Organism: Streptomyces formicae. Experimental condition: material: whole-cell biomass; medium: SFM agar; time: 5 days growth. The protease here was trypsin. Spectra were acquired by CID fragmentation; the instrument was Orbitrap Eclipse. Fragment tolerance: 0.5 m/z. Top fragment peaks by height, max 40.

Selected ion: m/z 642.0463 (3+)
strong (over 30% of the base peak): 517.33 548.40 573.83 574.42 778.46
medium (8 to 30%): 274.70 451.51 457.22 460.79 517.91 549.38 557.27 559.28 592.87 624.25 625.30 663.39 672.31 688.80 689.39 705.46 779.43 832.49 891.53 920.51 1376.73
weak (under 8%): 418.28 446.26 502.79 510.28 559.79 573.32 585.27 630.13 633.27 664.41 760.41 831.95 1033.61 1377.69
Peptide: [TMTpro]-ITSVSQLLDDPK[TMTpro] (confident, 99%)
PTMs: a TMTpro tag on the N-terminus and a TMTpro tag on K12
Formula: C73[13C]14H148N16[15N]4O27
Theoretical neutral mass: 1923.1174 Da
Error: -0.2 ppm
Cleavages seen: 7 of 11
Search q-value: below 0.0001
Source protein: Putrescine ABC transporter putrescine-binding protein PotF (KY5_5823, A0A291QGL0)
Precursor neutral mass: 1923.117 Da
Order not fixed by the main ion series: T2-V4, S5-Q6, P11-K12
Peak identities: y2++ = 274.70, b1 = 418.28, y5++ = 446.26, b6++ = 460.79, y6++ = 502.79, b7++ = 517.33, y2 = 548.40, y2 isotope = 549.38, b8++ = 573.83, y3 = 663.39, y3 isotope = 664.41, b10++ = 688.80, b4 = 705.46, y4-H2O = 760.41, y4 = 778.46, y4 isotope = 779.43, y5 = 891.53, b6 = 920.51, b7 = 1033.61, b10 = 1376.73, b10 isotope = 1377.69